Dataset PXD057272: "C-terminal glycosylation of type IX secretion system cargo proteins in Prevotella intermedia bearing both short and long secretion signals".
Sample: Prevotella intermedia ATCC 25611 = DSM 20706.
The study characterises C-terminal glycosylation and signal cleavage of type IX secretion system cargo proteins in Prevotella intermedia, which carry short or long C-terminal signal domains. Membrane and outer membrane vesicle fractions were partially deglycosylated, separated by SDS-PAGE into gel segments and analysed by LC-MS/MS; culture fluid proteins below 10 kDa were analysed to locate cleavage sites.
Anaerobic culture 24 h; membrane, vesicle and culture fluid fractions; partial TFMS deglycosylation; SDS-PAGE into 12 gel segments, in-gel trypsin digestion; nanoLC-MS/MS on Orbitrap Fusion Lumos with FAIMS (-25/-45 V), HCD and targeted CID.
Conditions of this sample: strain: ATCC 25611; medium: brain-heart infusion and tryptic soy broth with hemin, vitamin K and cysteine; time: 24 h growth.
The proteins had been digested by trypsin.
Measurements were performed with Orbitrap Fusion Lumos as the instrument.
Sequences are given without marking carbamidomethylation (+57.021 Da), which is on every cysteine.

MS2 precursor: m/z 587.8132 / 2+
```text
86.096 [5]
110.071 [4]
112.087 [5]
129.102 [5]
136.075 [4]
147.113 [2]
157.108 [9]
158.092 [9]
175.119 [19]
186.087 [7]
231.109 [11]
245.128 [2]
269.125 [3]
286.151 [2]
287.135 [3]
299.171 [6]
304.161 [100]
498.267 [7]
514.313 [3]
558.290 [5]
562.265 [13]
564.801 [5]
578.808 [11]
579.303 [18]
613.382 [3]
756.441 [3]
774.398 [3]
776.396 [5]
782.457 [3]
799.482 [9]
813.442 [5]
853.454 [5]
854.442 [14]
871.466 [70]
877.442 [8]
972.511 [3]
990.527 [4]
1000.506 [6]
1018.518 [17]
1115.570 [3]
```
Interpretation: RPFIVE(me)DER (90%)
Molecular formula: C52H83N15O16
Cleavages seen: 7 of 8
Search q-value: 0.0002
Observed mass: 1173.612 Da
Order not shown by the fragments: P2-F3
Explained peaks:
* 86.096 = Imm-L/I
* 112.087 = Imm-R-NH3
* 157.108 = y1-H2O
* 158.092 = y1-NH3
* 175.119 = y1
* 245.128 = PF internal
* 286.151 = y2-H2O
* 287.135 = y2-NH3
* 304.161 = y2
* 514.313 = b4
* 578.808 = prec-H2O^2
* 579.303 = prec-NH3^2
* 613.382 = b5
* 756.441 = b6
* 774.398 = y6
* 853.454 = b7-H2O
* 854.442 = b7-NH3
* 871.466 = b7
* 972.511 = a8
* 1000.506 = b8
* 1018.518 = y8